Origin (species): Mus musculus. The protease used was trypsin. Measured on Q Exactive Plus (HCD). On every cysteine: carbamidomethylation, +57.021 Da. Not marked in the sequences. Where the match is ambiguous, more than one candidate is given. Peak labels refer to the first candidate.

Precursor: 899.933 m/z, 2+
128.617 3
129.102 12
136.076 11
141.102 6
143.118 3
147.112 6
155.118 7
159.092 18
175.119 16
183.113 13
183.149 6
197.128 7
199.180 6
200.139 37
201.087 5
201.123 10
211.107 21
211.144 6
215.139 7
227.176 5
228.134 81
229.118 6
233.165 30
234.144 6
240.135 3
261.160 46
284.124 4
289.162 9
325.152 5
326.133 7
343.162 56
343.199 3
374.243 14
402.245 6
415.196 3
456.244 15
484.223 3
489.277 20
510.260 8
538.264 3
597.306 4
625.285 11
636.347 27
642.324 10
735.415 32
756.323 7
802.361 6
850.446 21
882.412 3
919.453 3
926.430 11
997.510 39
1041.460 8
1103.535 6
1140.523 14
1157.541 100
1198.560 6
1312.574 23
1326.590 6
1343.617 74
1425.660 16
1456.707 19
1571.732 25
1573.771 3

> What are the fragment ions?
159.09 = imm. W; 175.12 = y(1); 183.11 = int(SL-H2O); 200.14 = a(2); 201.12 = int(SL); 211.11 = b(2)-NH3; 228.13 = b(2); 229.12 = int(LD); 289.16 = y(2); 325.15 = b(3)-H2O; 326.13 = b(3)-NH3; 343.16 = b(3); 402.25 = y(3); 415.20 = int(DLW); 456.24 = b(4); 489.28 = y(4); 636.35 = y(5); 642.32 = b(5); 735.42 = y(6); 802.36 = b(6); 850.45 = y(7); 997.51 = y(8); 1140.52 = y(9)-NH3; 1157.54 = y(9); 1326.59 = y(10)-NH3; 1343.62 = y(10); 1456.71 = y(11); 1571.73 = y(12)

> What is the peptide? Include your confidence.
NLDLWCFDVFSLNR (prob. 99%)